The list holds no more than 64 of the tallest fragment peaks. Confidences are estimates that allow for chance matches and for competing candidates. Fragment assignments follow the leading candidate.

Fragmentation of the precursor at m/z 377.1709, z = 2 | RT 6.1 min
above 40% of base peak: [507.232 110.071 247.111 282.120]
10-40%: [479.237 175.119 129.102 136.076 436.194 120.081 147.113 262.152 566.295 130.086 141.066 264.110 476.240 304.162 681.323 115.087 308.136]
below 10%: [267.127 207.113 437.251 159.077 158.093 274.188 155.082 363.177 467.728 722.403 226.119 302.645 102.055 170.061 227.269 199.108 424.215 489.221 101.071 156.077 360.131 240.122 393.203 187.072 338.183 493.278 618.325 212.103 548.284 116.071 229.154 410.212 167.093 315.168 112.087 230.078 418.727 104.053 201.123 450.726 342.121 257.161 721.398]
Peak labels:
- 247.11: y2 +PM
- 282.12: b3 +SGH
- 436.19: b5 +PG
- 507.23: b6 +A
- 302.65: b7^2+ +P
- 264.11: b3-H2O
- 489.22: b6-H2O
- 479.24: a6
- 155.08: int(PG)
- 226.12: int(PGA)
- 363.18: int(HPGA)
- 104.05: immonium M
- 110.07: immonium H
Candidates, best first:
#1 SGHPGAPM - 0.90
Mods: none; Formula: C31H48N10O10S; Error: -0.4 ppm; Bond coverage: 4 of 7; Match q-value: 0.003; Precursor neutral mass: 752.327 Da; Specificity: one end was not made by the enzyme; Stretches of unproven order: S1-H3, P4-G5

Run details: Protein cleavage by trypsin. Method used for fragmentation: HCD.